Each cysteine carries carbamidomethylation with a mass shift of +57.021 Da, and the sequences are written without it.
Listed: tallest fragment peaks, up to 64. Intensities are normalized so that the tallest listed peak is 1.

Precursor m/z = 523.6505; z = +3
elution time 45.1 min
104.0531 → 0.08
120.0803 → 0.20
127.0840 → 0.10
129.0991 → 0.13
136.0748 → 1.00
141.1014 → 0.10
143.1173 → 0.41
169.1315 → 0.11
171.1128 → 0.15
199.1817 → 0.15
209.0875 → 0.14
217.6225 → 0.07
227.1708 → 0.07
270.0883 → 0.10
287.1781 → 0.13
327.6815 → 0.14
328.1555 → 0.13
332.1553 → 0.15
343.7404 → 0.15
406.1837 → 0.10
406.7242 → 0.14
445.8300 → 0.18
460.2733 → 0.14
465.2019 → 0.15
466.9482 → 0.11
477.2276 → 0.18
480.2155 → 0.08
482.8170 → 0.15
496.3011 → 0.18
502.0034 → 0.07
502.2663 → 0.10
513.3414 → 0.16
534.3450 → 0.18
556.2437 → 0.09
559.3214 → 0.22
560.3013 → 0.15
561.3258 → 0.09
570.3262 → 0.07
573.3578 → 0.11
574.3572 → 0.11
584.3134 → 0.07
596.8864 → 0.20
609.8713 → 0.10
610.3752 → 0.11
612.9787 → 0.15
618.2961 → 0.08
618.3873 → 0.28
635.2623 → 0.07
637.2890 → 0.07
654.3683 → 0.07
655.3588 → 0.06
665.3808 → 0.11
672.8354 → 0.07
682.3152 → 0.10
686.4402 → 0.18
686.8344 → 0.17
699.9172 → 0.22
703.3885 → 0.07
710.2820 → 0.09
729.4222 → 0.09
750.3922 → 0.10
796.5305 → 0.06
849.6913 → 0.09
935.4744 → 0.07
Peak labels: {"y4": 460.2733, "y5 +I": 573.3578, "y6 +I": 686.4402, "y9++ +PLK[+43.0058]": 534.3450, "y11++ +PA": 618.3873, "y12++ +Y": 699.9172, "y12+++": 466.9482, "b2 +GL": 171.1128, "b5 +YPA": 502.2663, "y11-NH3++": 609.8713, "a2": 143.1173, "immonium Y": 136.0748, "y11-NH3++ iso1": 610.3752}
Possible identities:
1. GLYPAPLK[+43.0058]IIDVVK	very weak, 35%
Neutral mass: 1567.930 Da

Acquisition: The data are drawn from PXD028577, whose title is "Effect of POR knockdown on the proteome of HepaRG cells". Source organism: Homo sapiens. Sample conditions: strain: HepaRG; material: differentiated HepaRG cells. Protease for the digest: trypsin. MS/MS acquired on 6550 iFunnel Q-TOF LC/MS.